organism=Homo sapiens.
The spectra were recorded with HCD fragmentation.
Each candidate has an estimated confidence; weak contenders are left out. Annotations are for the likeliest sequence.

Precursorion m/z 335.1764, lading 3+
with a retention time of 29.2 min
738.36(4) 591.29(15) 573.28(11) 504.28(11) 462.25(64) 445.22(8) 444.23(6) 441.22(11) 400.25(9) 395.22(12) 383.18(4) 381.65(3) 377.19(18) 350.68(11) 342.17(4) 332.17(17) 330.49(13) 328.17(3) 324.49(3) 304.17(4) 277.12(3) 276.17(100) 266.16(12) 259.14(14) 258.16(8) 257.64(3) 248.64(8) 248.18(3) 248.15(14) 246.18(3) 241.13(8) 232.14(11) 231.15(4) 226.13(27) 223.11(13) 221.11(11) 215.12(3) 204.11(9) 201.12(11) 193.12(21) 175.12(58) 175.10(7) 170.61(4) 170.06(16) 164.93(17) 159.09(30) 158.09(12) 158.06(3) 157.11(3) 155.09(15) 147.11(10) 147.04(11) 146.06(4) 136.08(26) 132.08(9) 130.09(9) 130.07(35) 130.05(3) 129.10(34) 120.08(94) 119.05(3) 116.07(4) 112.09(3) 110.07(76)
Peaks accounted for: 175.12 (y1) | 276.17 (y2) | 462.25 (y3) | 591.29 (y4) | 738.36 (y5) | 266.16 (b2) | 157.11 (y1-18) | 158.09 (y1-17) | 258.16 (y2-18) | 259.14 (y2-17) | 444.23 (y3-18) | 445.22 (y3-17) | 223.11 (y3-17^2+) | 573.28 (y4-18) | 248.15 (b2-18) | 395.22 (b3-18) | 277.12 (FE internal) | 110.07 (H immonium) | 112.09 (R-17 immonium) | 120.08 (F immonium) | 159.09 (W immonium)
Candidate: HKFEWTR
How sure: 0.99
Other possibilities: -
Modified residues: none | Chemical formula: C47H66N14O11 | Monoisotopic mass: 1002.5035 Da | Error: +3.8 ppm | Bonds covered: 5 of 6 | Protein: Small RNA 2'-O-methyltransferase (HENMT1, Q5T8I9) | Organism: Homo sapiens